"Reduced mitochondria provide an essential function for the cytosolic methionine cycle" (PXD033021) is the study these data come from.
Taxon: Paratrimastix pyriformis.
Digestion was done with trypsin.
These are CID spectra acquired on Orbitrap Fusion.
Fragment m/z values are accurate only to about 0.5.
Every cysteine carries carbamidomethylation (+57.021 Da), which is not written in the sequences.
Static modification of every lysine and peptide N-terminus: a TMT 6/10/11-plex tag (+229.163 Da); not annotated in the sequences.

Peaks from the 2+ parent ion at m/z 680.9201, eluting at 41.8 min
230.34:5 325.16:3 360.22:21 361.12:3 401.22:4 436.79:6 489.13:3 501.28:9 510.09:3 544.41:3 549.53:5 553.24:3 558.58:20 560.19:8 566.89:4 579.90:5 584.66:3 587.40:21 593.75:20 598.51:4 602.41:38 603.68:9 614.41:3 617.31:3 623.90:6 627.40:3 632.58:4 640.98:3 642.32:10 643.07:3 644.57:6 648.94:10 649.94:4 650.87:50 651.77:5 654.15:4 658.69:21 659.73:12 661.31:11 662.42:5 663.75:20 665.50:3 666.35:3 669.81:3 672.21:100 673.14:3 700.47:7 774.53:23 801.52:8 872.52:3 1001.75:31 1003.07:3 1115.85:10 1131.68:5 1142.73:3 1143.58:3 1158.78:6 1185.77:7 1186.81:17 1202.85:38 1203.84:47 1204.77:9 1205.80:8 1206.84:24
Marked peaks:
360.22  y3 +NAR
560.19  y5 +AE
661.31  y6 +T
774.53  y7 +L
587.40  b1 +K
700.47  b2 +L
801.52  b3 +T
872.52  b4 +A
1001.75  b5 +E
501.28  b5++
1115.85  b6 +N
558.58  b6++
1186.81  b7 +A
1158.78  a7
672.21  precursor-H2O++
361.12  y3 13C
662.42  y6 13C
Candidates, best first:
- KLTAENAR | 0.99
Modifications: only the fixed ones | Formula: C53[13C]8H107N15[15N]2O17 | Error: +1.2 ppm | Bonds covered: 7 of 7 | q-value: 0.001 | Protein: G protein gamma domain-containing protein (PAPYR_4966, A0ABQ8UIW3) | Position in protein: 41-48 | Neutral mass: 1359.826 Da | Stretches of unproven order: none